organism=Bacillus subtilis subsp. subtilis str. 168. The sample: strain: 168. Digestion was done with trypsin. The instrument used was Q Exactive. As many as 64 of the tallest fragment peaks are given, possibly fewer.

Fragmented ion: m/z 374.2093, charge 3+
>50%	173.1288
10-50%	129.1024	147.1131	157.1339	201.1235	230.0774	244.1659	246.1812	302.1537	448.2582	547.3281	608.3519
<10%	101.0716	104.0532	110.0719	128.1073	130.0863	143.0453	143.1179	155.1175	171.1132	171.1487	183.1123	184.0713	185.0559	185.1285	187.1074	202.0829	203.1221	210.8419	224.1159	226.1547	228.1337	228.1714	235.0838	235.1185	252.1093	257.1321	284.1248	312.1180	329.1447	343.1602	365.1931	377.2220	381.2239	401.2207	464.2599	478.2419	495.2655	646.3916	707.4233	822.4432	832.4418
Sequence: ALNDVLNHPK
Posterior probability: 99%
PTMs: none; Chemical formula: C49H81N15O15; Calculated monoisotopic mass: 1119.6037 Da; Precursor error: +2.1 ppm; Matched intensity: 31%; Protein match: ATP synthase subunit delta (atpH, P37811); Residues: 43-52; Observed mass: 1119.606 Da; Order not shown by the fragments: A1-L2
Fragment ions:
147.11  y1+
244.17  y2+
381.22  y3+
495.27  y4+
608.35  y5+
707.42  y6+
822.44  y7+
185.13  b2+
129.10  y1-H2O+
130.09  y1-NH3+
226.15  y2-H2O+
478.24  y4-NH3+
157.13  a2+
329.14  internal NDV
343.16  internal LND
365.19  internal LNH
464.26  internal VLNH
110.07  H immonium